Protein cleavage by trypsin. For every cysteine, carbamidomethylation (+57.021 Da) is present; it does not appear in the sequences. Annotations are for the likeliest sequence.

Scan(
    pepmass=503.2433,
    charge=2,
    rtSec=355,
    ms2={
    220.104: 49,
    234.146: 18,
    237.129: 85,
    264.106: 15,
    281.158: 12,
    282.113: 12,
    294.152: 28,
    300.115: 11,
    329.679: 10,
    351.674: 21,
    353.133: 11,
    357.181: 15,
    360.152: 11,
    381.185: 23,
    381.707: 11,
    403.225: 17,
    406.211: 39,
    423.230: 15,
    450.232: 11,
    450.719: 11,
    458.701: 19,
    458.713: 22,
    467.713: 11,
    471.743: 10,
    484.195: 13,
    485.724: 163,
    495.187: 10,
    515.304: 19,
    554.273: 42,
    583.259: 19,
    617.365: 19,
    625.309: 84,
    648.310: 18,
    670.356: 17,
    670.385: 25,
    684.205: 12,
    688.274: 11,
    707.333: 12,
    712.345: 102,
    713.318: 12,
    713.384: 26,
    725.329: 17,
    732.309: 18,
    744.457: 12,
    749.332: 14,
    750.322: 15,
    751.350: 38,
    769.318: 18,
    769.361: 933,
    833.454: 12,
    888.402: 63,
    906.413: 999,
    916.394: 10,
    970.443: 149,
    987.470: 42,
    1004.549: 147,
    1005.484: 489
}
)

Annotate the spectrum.
y3 423.23, y4 554.27, y5 625.31, y6 712.35, y7 769.36, y8 906.41, b2 237.13, b3 294.15, b4 381.19, b6 583.26, y3-17 406.21, y7-18 751.35, y8-18 888.40, precursor 1005.48

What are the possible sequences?
VHGSAMFTR
P(correct): 99%

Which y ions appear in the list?
y3, y4, y5, y6, y7 and y8.

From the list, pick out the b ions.
b2, b3, b4 and b6.

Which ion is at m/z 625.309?
m/z 625.309 is y5: the last 5 residues (AMFTR), charge 1+.